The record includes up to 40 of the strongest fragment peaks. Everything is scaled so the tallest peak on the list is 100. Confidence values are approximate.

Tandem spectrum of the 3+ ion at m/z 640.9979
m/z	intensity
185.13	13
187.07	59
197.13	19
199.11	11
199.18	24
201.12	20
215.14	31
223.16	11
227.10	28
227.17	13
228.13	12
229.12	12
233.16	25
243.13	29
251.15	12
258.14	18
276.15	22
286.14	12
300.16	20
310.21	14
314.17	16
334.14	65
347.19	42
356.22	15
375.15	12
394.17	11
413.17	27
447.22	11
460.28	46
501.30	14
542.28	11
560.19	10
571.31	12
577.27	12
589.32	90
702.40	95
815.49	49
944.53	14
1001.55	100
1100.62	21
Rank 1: GEFLTASDVGELLEIAEK
Assignment confidence: almost certain, 99%
Modified residues: none; Mass error: -0.5 ppm; Share of listed intensity explained: 79%; Backbone bonds with an ion: 12 of 17; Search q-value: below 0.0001
Peak labels: 276.15 is y(2), 347.19 is y(3), 460.28 is y(4), 589.32 is y(5), 702.40 is y(6), 815.49 is y(7), 944.53 is y(8), 1001.55 is y(9), 1100.62 is y(10), 187.07 is b(2), 334.14 is b(3), 447.22 is b(4), 258.14 is y(2)-H2O, 571.31 is y(5)-H2O, 185.13 is int. IA, 197.13 is int. LT-H2O, 199.18 is int. LL-CO, 215.14 is int. LT, 227.17 is int. LL, 243.13 is int. EL, 286.14 is int. VGE, 300.16 is int. GEL, 314.17 is int. EIA, 356.22 is int. ELL, 375.15 is int. TASD

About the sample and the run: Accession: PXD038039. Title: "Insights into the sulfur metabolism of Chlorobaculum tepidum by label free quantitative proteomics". Sample from Chlorobaculum tepidum TLS. Conditions of this sample: material: whole cell lysate; time: 20 hours post incubation. The peptides result from digestion with trypsin. The peptide ions were fragmented by HCD.